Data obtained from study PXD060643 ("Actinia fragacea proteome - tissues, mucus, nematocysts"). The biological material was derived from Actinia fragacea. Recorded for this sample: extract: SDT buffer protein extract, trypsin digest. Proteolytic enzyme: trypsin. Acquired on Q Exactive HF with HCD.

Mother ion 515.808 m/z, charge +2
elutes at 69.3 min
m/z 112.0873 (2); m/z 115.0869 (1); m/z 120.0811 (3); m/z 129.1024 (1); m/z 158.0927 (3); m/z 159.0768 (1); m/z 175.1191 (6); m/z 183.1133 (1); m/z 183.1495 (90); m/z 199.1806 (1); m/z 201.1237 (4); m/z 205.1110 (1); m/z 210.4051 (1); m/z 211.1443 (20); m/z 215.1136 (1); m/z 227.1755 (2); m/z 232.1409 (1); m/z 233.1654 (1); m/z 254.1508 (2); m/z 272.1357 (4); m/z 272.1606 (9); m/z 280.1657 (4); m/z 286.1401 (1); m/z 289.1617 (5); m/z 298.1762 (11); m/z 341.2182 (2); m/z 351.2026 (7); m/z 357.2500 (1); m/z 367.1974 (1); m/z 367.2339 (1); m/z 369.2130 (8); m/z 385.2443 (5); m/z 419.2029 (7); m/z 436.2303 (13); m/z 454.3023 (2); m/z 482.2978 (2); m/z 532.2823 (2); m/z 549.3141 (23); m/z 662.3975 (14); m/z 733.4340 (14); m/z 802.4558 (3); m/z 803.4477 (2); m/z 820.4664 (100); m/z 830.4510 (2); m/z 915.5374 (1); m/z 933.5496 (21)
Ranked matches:
1. PISAILFGGR 0.99
PTMs: none
Molecular formula: C48H79N13O12
Intensity explained: 97%
Protein match: phosphoenolpyruvate carboxykinase (GTP) (LOC116303070, A0A6P8IMW7)
Measured neutral mass: 1029.601 Da
Explained peaks: Imm-R-NH3 112.0873, Imm-F 120.0811, y(1)-NH3 158.0927, int SA 159.0768, y(1) 175.1191, int IS-H2O 183.1133, a(2) 183.1495, int IL-CO 199.1806, int IS 201.1237, b(2) 211.1443, y(2)-NH3 215.1136, int IL 227.1755, y(2) 232.1409, int ISA-H2O 254.1508, y(3)-NH3 272.1357, int ISA 272.1606, b(3)-H2O 280.1657, y(3) 289.1617, b(3) 298.1762, a(4) 341.2182, b(4)-H2O 351.2026, b(4) 369.2130, int ISAI 385.2443, y(4)-NH3 419.2029, y(4) 436.2303, a(5) 454.3023, b(5) 482.2978, y(5)-NH3 532.2823, y(5) 549.3141, y(6) 662.3975, y(7) 733.4340, y(8)-H2O 802.4558, y(8)-NH3 803.4477, y(8) 820.4664, y(9)-H2O 915.5374, y(9) 933.5496